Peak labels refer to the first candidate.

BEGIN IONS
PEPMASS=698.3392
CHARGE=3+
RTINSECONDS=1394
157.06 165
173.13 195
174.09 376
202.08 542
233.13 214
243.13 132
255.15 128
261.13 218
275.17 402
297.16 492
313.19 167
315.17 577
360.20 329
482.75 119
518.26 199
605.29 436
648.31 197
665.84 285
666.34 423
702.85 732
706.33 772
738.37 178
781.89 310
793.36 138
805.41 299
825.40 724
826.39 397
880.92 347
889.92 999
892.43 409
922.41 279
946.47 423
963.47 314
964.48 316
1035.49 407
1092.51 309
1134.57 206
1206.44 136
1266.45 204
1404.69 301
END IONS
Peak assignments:
275.17,y3
518.26,y5
605.29,y6
706.33,y7
805.41,y8
892.43,y9
963.47,y10
1092.51,y11
1404.69,y14
702.85,y14++
738.37,y15++
781.89,y16++
825.40,y17++
889.92,y18++
946.47,y19++
202.08,b2
315.17,b3
880.92,y18-H2O++
297.16,b3-H2O
174.09,a2
243.13,internal IE
313.19,internal PSK
Leading candidate: NSIESSAPSKEASVTSQDGAK (confidence 99%)
Mods: none
Formula: C84H141N25O37
Calculated monoisotopic mass: 2091.9920 Da
Bonds covered: 14 of 20
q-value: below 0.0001
Measured neutral mass: 2091.996 Da
Order taken from the database: N1-S2, P8-K10, Q17-D18, G19-K21

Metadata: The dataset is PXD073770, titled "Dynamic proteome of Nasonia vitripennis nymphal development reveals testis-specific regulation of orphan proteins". Biological source: Nasonia vitripennis. Protease for the digest: trypsin. For these measurements the instrument was Q Exactive HF.